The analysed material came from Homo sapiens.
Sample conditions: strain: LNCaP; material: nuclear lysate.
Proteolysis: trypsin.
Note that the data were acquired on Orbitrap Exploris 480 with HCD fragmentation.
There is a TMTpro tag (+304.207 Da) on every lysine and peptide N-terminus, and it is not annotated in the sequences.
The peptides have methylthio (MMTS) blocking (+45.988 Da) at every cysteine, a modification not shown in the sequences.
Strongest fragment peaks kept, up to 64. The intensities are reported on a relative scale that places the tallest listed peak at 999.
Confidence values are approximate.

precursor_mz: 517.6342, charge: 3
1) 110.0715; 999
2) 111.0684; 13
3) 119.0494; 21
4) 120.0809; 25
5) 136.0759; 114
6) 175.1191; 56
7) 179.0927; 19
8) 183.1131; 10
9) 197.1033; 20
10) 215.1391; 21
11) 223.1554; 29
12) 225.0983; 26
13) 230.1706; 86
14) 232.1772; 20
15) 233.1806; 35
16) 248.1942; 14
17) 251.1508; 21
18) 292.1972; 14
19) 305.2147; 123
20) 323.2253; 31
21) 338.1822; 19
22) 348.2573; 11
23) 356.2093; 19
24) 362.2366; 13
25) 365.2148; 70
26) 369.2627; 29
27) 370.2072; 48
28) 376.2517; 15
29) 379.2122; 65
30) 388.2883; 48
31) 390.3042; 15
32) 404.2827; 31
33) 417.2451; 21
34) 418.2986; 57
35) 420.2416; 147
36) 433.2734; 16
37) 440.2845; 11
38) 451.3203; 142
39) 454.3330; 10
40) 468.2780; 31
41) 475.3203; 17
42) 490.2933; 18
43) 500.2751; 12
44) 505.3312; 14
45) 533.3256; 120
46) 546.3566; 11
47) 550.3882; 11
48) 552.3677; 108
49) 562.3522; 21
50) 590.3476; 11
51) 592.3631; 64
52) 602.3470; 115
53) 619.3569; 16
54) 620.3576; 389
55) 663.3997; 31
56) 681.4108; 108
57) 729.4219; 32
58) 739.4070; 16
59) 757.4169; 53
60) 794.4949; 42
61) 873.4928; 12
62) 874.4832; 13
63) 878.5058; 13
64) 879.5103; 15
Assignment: DLSHIETK
Confidence: secure, 99%
Lower-ranked matches: none
Formula: C56[13C]14H117N13[15N]4O21
Calculated mass: 1549.8961 Da
Precursor mass error: -9.9 ppm
Bond coverage: 7 of 7
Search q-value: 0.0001
Taxon: Homo sapiens
Identified fragments: {"y1": 451.3203, "y2": 552.3677, "y3": 681.4108, "y4": 794.4949, "b1": 420.2416, "b2": 533.3256, "b3": 620.3576, "b4": 757.4169, "b4^2": 379.2122, "b6^2": 500.2751, "y3-H2O": 663.3997, "b3-H2O": 602.3470, "b4-H2O": 739.4070, "b4-H2O^2": 370.2072, "a2": 505.3312, "a3": 592.3631, "a4": 729.4219, "int SH-CO": 197.1033, "int HI-CO": 223.1554, "int SH": 225.0983, "int HI": 251.1508, "int LSH": 338.1822, "immonium H": 110.0715, "cleaved tag": 305.2147}